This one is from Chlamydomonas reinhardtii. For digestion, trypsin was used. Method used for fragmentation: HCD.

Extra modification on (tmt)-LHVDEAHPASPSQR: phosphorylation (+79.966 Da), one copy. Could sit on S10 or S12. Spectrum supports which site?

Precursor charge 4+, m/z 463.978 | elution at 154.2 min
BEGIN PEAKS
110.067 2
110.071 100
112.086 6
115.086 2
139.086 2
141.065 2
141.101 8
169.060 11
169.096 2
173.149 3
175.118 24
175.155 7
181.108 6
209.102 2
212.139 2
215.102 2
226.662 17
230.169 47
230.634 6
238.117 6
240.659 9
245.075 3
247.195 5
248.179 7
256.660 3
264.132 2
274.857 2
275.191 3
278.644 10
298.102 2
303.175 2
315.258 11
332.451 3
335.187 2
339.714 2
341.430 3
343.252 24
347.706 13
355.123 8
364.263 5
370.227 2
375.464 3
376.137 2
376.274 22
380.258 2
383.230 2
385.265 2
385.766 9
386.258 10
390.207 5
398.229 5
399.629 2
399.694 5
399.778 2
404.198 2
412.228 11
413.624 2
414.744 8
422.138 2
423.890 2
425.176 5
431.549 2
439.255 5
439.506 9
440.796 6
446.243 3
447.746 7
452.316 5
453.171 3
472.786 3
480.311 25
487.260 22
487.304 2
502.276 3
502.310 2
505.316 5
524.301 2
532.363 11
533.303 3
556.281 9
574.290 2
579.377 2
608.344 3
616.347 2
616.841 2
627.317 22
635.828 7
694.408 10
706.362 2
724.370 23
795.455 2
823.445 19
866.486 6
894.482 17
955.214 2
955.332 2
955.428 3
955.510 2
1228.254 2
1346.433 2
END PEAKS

Evidence: y(3) at 390.207 and y(4) at 487.260. Fits S10. Does not fit S12. Answer: S10 ((tmt)-LHVDEAHPAS(ph)PSQR).

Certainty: 0.99
Ions assigned: 175.118 [y(1)]; 303.175 [y(2)]; 390.207 [y(3)]; 487.260 [y(4)]; 343.252 [b(1)]; 480.311 [b(2)]; 240.659 [b(2)^2+]; 579.377 [b(3)]; 694.408 [b(4)]; 347.706 [b(4)^2+]; 823.445 [b(5)]; 412.228 [b(5)^2+]; 894.482 [b(6)]; 447.746 [b(6)^2+]; 556.281 [y(5)-H3PO4]; 278.644 [y(5)-H3PO4^2+]; 627.317 [y(6)-H3PO4]; 724.370 [y(7)-H3PO4]; 315.258 [a(1)]; 452.316 [a(2)]; 795.455 [a(5)]; 866.486 [a(6)]; 141.101 [int. PA-CO]; 169.096 [int. PA]; 181.108 [int. AH-CO]; 209.102 [int. AH]; 215.102 [int. VD]; 245.075 [int. DE]; 453.171 [int. DEAH]; 110.071 [Imm-H]; 112.086 [Imm-R-NH3]; 230.169 [intact tag]